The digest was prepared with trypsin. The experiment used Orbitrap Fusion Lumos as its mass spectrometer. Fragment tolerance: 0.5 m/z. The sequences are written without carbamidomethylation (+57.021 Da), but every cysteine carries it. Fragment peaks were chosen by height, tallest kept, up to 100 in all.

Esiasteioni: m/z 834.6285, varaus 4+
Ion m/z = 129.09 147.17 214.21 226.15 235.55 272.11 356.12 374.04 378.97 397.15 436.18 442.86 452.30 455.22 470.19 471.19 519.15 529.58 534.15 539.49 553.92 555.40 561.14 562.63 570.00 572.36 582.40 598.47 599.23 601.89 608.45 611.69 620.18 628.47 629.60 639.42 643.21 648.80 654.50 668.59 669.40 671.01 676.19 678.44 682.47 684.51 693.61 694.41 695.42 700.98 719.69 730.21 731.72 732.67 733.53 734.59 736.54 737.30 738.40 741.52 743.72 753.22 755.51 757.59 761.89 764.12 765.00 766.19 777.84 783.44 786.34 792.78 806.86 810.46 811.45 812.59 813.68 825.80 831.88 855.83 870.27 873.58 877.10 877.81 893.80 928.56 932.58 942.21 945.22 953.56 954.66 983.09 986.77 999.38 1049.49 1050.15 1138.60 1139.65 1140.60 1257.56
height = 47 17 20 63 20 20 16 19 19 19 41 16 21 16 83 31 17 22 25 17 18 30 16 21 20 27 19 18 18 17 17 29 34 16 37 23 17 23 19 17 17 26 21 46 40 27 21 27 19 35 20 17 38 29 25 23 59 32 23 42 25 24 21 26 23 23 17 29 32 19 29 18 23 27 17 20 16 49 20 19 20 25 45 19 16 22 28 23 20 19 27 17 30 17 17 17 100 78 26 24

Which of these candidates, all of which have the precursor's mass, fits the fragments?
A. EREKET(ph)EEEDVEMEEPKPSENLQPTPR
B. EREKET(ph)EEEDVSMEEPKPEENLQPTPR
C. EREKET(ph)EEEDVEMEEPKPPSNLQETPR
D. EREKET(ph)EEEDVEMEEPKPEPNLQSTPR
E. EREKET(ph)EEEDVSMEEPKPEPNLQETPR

Select A (EREKET(ph)EEEDVEMEEPKPSENLQPTPR). Counting the matched b and y ions gives 20 for A, 15 for B, 16 for C, 15 for D and 12 for E.

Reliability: confident
Fragment ions:
y2 272.11
b3-H2O 397.15
b7-H3PO4 2+ 442.86
y4-H2O 452.30
y4 470.19
y4 isotope 471.19
y10 2+ 570.00
y5 598.47
b10-H3PO4 2+ 629.60
b10 2+ 678.44
y12 2+ 682.47
y6-NH3 694.41
b17-H3PO4 3+ 700.98
precursor-H3PO4 4+ 810.46
b14-H3PO4 2+ 873.58
y15 2+ 877.10
y8 954.66
b15 2+ or b16-H3PO4 2+ 986.77
y10 1138.60
y10 isotope 1139.65
b10-H3PO4 1257.56